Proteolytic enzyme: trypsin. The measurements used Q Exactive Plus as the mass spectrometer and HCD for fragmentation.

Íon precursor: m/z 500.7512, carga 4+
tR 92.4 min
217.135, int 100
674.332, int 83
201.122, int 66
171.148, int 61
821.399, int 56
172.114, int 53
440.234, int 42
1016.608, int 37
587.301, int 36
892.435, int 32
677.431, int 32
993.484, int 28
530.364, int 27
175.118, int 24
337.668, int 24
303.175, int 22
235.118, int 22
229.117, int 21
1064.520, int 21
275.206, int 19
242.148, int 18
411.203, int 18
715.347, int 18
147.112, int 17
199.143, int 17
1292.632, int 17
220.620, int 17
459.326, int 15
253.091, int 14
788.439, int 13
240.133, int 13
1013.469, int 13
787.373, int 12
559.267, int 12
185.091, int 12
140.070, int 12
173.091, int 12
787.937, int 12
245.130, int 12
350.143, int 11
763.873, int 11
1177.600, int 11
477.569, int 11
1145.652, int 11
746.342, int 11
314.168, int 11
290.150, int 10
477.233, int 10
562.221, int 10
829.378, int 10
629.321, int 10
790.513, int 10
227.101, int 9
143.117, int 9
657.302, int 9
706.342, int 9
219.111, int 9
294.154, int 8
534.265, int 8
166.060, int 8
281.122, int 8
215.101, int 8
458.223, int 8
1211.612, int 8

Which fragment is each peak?
mz,ion
175.118,y1
303.175,y2
440.234,y3
220.620,y3^2
587.301,y4
294.154,y4^2
674.332,y5
337.668,y5^2
821.399,y6
411.203,y6^2
892.435,y7
993.484,y8
1064.520,y9
1177.600,y10
1292.632,y11
715.347,y12^2
477.233,y12^3
763.873,y13^2
245.130,b2
657.302,y5-NH3
706.342,y12-H2O^2
217.135,a2
173.091,internal AT
201.122,internal DL-CO
219.111,internal AF
229.117,internal DL
235.118,internal PH
242.148,internal LQ
253.091,internal HD
350.143,internal PHD
534.265,internal PHDLA
477.569,y12^3 iso1

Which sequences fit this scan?
MLQTPHDLATAFSFHQR
Confidence: 99%